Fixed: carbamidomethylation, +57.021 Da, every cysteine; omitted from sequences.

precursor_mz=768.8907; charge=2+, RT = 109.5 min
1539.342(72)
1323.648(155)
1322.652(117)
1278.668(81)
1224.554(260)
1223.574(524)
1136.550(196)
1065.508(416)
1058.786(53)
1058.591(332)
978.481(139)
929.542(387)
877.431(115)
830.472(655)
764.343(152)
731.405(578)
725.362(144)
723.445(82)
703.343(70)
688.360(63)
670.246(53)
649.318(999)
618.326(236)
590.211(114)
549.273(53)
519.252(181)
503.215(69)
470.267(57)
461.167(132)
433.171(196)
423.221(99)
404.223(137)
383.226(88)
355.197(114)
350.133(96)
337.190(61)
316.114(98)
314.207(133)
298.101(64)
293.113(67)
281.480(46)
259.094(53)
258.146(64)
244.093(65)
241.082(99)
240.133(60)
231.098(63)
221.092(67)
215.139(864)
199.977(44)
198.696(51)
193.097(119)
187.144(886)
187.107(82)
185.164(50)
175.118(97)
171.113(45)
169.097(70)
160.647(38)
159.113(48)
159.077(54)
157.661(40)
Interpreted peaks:
y3 423.22
y5 649.32
y6 764.34
y7 877.43
y8 978.48
y9 1065.51
y10 1136.55
y11 1223.57
y12 1322.65
b2 215.14
b3 314.21
y2-H2O 258.15
b4-H2O 383.23
a2 187.14
internal-SA 159.08
internal-VS-CO 159.11
internal-VS-H2O 169.10
internal-VS 187.11
internal-PEFE 503.22
y12 isotope 1323.65
Candidate: TLVSASTLDPEFEK (99%)
Mods: none
Chemical formula: C68H109N15O25
Mass error: -3.3 ppm
Share of listed intensity explained: 50%
Backbone bonds with an ion: 9 of 13
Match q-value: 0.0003
Protein: Large ribosomal subunit protein uL18 (rplR, O67564)
Residues: 52-65
Organism: Aquifex aeolicus
Neutral mass: 1535.767 Da
Cleavage: one end was not made by the enzyme
Residues the ladder does not order: T1-L2, P10-E11, F12-K14

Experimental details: The analysed material came from Aquifex aeolicus. Conditions of this sample: strain: VF5; material: cells; medium: SME mineral medium with thiosulfate under H2/CO2; time: late exponential phase; extract: total protein extract (5% SDS), S-Trap digestion. Enzyme: trypsin. Spectra were recorded on Q Exactive using HCD fragmentation.